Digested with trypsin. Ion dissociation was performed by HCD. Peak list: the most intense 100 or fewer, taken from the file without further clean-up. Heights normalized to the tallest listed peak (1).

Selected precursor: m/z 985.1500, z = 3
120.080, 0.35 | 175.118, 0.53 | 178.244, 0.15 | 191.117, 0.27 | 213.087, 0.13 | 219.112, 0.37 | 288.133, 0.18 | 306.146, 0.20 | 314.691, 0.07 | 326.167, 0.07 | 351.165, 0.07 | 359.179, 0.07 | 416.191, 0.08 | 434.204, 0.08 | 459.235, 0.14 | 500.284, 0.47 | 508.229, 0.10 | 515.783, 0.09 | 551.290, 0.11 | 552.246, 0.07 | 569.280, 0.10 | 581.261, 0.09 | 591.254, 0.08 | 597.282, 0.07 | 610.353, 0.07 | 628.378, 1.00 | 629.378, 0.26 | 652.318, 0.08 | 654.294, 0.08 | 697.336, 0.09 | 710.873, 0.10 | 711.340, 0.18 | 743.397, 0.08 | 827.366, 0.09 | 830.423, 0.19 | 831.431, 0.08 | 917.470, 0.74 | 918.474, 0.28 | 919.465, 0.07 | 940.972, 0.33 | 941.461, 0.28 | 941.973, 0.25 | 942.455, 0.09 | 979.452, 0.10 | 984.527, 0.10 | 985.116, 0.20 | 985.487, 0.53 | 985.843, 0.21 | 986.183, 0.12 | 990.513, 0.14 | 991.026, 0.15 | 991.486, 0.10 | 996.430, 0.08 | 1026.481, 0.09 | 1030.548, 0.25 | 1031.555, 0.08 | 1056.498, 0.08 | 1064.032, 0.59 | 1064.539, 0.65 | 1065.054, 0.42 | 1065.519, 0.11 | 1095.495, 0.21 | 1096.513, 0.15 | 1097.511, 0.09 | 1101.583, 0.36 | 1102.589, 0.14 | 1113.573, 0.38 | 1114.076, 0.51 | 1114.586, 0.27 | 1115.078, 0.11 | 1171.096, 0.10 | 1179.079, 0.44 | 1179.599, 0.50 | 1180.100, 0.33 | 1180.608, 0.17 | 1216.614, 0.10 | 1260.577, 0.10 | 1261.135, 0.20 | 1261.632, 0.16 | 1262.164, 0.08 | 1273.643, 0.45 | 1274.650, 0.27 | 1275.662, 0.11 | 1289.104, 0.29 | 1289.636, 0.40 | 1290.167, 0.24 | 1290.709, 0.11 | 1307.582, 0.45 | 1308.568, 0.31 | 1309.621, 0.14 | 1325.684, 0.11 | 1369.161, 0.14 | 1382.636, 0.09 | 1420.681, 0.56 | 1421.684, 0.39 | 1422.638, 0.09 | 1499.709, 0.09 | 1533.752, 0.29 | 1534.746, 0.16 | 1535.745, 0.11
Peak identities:
120.080	F immonium
175.118	y1
191.117	a2
219.112	b2
288.133	b3-H2O
306.146	b3
314.691	y5(2+)
416.191	b5-H2O
434.204	b5
459.235	y8(2+)
500.284	y4
515.783	y9(2+)
551.290	y10(2+)
628.378	y5
629.378	y5 iso1
743.397	y6
827.366	b8
830.423	y7
831.431	y7 iso1
917.470	y8
918.474	y8 iso1
940.972	y17(2+)
990.513	y18(2+)
1030.548	y9
1031.555	y9 iso1
1064.032	y19(2+)
1064.539	y19(2+) iso1
1101.583	y10
1102.589	y10 iso1
1113.573	y20(2+)
1114.076	y20(2+) iso1
1114.586	y20(2+) iso2
1179.079	y21(2+)
1216.614	y11
1273.643	y12
1274.650	y12 iso1
1275.662	y12 iso2
1307.582	b12
1420.681	b13
1421.684	b13 iso1
1533.752	b14
1534.746	b14 iso1
1535.745	b14 iso2
Top candidate: FASAGYMVFVPDILFGDAISSDKPIDR and a sodium ion in place of a proton (+21.982 Da), position not fixed by the fragments
Match confidence: 90%